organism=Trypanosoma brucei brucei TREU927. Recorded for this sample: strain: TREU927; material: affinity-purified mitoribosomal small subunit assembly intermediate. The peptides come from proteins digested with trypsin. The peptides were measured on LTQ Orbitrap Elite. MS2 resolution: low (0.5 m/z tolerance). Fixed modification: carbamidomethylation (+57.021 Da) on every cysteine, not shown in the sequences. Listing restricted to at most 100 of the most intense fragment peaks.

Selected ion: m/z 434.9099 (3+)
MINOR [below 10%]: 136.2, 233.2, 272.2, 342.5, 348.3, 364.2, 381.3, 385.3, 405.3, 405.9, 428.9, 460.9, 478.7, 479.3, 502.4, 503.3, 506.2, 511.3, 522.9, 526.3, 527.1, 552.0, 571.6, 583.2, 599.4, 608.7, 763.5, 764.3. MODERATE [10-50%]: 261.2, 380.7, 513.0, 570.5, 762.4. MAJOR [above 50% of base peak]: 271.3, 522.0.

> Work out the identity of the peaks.
y4^2+ (271.3), y8^2+ (478.7), y9^2+ (522.0), y10^2+ (570.5), y10^3+ (380.7), b2 (261.2), b7 (762.4), y9-H2O^2+ (513.0), a2 (233.2), b7 13C (763.5)

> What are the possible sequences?
YPSVSIDLRPR
Est. probability: 99%

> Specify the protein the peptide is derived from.
Large ribosomal subunit protein mL43 (Tb04.3I12.430, Q583E5), residues 40 to 50.

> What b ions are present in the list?
b2 and b7.